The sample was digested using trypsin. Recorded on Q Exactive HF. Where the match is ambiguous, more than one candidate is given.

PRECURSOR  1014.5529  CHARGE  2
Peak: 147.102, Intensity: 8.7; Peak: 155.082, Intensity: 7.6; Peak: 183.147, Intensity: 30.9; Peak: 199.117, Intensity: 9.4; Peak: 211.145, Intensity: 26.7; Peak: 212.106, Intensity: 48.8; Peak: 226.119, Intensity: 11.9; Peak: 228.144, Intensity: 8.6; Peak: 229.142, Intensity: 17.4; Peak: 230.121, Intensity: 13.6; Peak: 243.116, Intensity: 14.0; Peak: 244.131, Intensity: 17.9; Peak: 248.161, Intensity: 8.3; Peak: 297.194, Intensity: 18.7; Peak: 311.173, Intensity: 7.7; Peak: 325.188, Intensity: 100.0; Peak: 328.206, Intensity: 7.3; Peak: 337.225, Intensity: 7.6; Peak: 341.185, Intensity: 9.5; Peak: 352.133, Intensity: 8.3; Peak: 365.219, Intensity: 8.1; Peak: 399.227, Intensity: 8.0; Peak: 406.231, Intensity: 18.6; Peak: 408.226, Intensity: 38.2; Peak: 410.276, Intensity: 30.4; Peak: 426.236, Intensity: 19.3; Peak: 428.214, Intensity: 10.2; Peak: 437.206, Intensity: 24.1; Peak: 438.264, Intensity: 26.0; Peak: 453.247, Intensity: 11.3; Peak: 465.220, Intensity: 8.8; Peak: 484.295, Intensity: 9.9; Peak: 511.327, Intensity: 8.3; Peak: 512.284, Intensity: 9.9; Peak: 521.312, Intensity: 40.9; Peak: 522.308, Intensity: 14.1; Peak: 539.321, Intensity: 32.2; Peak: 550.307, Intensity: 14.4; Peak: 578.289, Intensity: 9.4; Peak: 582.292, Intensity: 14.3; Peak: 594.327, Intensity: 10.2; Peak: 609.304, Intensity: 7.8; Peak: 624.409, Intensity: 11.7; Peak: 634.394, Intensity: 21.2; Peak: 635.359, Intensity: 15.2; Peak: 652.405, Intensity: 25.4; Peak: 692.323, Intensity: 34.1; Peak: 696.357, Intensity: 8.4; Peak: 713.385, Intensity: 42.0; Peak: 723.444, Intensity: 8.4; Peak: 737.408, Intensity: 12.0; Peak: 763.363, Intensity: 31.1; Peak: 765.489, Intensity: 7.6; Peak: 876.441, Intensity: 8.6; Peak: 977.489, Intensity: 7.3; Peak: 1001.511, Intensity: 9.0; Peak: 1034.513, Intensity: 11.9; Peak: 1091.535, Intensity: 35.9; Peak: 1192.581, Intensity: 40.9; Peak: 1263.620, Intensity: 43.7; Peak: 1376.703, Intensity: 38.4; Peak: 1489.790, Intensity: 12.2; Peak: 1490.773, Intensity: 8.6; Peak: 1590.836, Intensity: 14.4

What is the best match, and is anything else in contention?
LPNITILATGGTIAGGGDSATK (0.99)

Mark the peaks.
183.147 (a(2)), 211.145 (b(2)), 248.161 (y(2)), 297.194 (a(3)), 325.188 (b(3)), 406.231 (y(4)), 426.236 (int(PNIT)), 511.327 (a(5)), 521.312 (b(5)-H2O), 539.321 (b(5)), 624.409 (a(6)), 634.394 (b(6)-H2O), 652.405 (b(6)), 692.323 (y(8)), 763.363 (y(9)), 765.489 (b(7)), 876.441 (y(10)), 977.489 (y(11)), 1034.513 (y(12)), 1091.535 (y(13)), 1192.581 (y(14)), 1263.620 (y(15)), 1376.703 (y(16)), 1489.790 (y(17)), 1590.836 (y(18))